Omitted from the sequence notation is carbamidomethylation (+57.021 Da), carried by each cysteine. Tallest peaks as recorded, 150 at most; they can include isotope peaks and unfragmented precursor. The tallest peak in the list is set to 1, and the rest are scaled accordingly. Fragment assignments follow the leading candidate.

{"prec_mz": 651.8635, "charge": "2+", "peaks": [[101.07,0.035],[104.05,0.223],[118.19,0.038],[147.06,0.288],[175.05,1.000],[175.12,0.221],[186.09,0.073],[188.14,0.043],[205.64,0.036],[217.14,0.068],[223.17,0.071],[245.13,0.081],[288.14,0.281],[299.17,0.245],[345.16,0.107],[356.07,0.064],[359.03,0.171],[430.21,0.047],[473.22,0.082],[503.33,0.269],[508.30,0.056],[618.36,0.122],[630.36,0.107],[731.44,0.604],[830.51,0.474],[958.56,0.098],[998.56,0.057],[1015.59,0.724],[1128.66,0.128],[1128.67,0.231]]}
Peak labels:
ion	m/z
immonium Q	101.07
immonium M	104.05
a1+	147.06
b1+	175.05
y1+	175.12
internal GQ	186.09
b2+	288.14
internal LGQ	299.17
b3+	345.16
b4+	473.22
y4+	503.33
y9++	508.30
y5+	618.36
y6+	731.44
y7+	830.51
y8+	958.56
y9-NH3+	998.56
y9+	1015.59
y10+	1128.67
Interpretation: [Carbamyl]-MLGQVLDSLKR, probability 0.90
Calculated mass: 1301.7126 Da
Precursor error: -0.1 ppm
Bond coverage: 8 of 10
Source protein: Uncharacterized protein (NVIE_002240, A0A060HCG6)
Protein's organism: Nitrososphaera viennensis
Order taken from the database: S8-K10

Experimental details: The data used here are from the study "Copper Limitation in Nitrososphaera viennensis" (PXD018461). Sample source (organism): Nitrososphaera viennensis EN76. Sample details: strain: EN76; material: cells; treatment: copper limitation (TETA chelator); time: 13 days; extract: TRIzol protein extract. Enzyme used for proteolysis: trypsin. The instrument was Q Exactive Plus. The software merged each recognised isotope cluster into one peak at charge 1.